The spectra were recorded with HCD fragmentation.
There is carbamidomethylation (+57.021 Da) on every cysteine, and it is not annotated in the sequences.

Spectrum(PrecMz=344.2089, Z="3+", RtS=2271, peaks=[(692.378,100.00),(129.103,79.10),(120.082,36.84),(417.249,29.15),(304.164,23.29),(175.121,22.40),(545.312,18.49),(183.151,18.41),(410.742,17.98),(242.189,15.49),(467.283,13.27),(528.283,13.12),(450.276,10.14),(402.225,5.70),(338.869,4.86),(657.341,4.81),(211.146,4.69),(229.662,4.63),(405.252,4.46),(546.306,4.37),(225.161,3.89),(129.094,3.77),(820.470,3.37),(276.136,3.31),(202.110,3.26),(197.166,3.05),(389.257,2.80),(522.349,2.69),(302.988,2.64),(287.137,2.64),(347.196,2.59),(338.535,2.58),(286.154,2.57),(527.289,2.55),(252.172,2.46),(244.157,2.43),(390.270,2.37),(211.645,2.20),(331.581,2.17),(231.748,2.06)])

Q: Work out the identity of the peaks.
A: 120.082 -> imm F | 175.121 -> y1 | 183.151 -> a2 | 211.146 -> b2 | 242.189 -> int. LK | 276.136 -> int. FQ | 286.154 -> y2-H2O | 287.137 -> y2-NH3 | 304.164 -> y2 | 338.535 -> p-NH3(3+) | 389.257 -> int. LKF | 402.225 -> y6-NH3(2+) | 410.742 -> y6(2+) | 417.249 -> y3 | 467.283 -> y7(2+) | 528.283 -> y4-NH3 | 545.312 -> y4 | 692.378 -> y5 | 820.470 -> y6

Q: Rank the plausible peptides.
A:
#1 PLKFQIER - near certain

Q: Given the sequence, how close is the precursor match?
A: theoretical_mz=344.2063; error=+7.5 ppm.

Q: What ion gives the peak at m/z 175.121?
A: It is y1 at m/z 175.121: the last residue (R), charge 1+.